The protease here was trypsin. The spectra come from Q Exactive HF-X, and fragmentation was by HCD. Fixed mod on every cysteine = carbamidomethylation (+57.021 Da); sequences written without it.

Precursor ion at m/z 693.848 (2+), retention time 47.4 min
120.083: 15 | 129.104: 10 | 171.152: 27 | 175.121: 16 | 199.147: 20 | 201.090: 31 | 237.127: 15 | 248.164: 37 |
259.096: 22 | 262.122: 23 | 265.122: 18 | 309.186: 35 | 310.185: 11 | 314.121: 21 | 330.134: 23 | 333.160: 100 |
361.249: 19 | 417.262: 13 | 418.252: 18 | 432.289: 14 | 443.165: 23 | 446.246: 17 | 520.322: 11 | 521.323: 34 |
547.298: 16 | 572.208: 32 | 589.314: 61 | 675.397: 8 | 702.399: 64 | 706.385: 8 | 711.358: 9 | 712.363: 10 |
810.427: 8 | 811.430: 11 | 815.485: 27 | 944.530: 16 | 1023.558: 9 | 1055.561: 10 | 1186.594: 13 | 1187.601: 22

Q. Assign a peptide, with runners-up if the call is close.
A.
1. [-17.0265]-QMAEEILGDNKR (99%)

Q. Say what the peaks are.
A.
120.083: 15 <n/a> | 129.104: 10 <n/a> | 171.152: 27 <n/a> | 175.121: 16 <y1> | 199.147: 20 <n/a> | 201.090: 31 <n/a> | 237.127: 15 <n/a> | 248.164: 37 <n/a> |
259.096: 22 <n/a> | 262.122: 23 <n/a> | 265.122: 18 <n/a> | 309.186: 35 <n/a> | 310.185: 11 <n/a> | 314.121: 21 <b3> | 330.134: 23 <internal AEE> | 333.160: 100 <n/a> |
361.249: 19 <n/a> | 417.262: 13 <y3> | 418.252: 18 <n/a> | 432.289: 14 <n/a> | 443.165: 23 <b4> | 446.246: 17 <n/a> | 520.322: 11 <n/a> | 521.323: 34 <n/a> |
547.298: 16 <n/a> | 572.208: 32 <b5> | 589.314: 61 <y5> | 675.397: 8 <n/a> | 702.399: 64 <y6> | 706.385: 8 <n/a> | 711.358: 9 <n/a> | 712.363: 10 <n/a> |
810.427: 8 <n/a> | 811.430: 11 <n/a> | 815.485: 27 <y7> | 944.530: 16 <y8> | 1023.558: 9 <n/a> | 1055.561: 10 <y9-H2O> | 1186.594: 13 <n/a> | 1187.601: 22 <n/a>

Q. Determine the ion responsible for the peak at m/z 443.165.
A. The signal at m/z 443.165 corresponds to b4, namely the first 4 residues (QMAE), charge 1+.

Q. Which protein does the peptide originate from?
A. UDP-N-acetylglucosamine 2-epimerase (non-hydrolyzing) (mnaA, A0A2X0PVK8, Brochothrix thermosphacta), residues 271 to 282; the same sequence is also encoded elsewhere (other genes: 1).

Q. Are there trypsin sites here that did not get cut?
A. 1, C-terminal to K11.

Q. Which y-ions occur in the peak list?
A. y1, y3, y5, y6, y7 and y8.